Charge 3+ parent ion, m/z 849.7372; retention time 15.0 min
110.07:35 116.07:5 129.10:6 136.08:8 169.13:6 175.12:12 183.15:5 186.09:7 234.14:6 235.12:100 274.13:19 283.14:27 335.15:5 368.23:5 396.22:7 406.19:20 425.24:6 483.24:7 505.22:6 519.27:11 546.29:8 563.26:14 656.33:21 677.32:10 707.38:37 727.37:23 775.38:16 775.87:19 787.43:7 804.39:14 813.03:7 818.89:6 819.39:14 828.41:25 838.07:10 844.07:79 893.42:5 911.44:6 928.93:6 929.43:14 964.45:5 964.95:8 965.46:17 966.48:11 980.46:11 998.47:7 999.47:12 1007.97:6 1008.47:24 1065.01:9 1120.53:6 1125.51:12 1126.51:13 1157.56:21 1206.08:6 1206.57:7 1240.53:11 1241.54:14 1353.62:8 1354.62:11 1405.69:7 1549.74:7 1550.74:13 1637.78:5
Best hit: HPGQISAGYSPVLDC[+57.0215]HTAHIAC[+57.0215]R [firm]
PTMs: carbamidomethylation on C15 and carbamidomethylation on C22; Elemental formula: C108H167N35O33S2; Precursor mass error: -0.4 ppm; Share of listed intensity explained: 70%; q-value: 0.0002; Protein's organism: Saccharomyces cerevisiae; Cleavage: one end was not made by the enzyme; Stretches of unproven order: H1-P2, G3-I5, G8-Y9, P11-V12
Peaks accounted for: immonium H = 110.07; immonium Y = 136.08; y1 = 175.12; int GQ = 186.09; b2 = 235.12; b3-H2O = 274.13; int PGQ = 283.14; y2 = 335.15; int PGQI = 396.22; y3 = 406.19; int PVLD = 425.24; y8++ = 483.24; y4 = 519.27; y9++ = 563.26; y5 = 656.33; y11++ = 677.32; y6 = 727.37; y13++ = 775.38; y13++ isotope = 775.87; y14++ = 818.89; y7 = 828.41; parent-NH3+++ = 844.07; b9-H2O = 893.42; b9 = 911.44; y16++ = 928.93; y17++ = 964.45; y17++ isotope = 964.95; y17++ 2nd isotope = 965.46; b10-H2O = 980.46; b10 = 998.47; y18++ = 1007.97; y9 = 1125.51; y9 isotope = 1126.51; y10 = 1240.53; y10 isotope = 1241.54; y11 = 1353.62; y11 isotope = 1354.62; y13 = 1549.74

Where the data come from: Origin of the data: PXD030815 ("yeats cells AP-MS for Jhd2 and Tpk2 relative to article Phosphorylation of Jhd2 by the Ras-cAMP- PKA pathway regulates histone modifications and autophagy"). The sample was obtained from Saccharomyces cerevisiae. Conditions of this sample: material: affinity-purified protein complexes from cell lysate; medium: YPD rich medium; time: grown to OD600 1.0; extract: anti-FLAG or IgG bead affinity purification, on-bead trypsin digest. Protease for the digest: trypsin. Instrument: Q Exactive HF; fragmentation: HCD.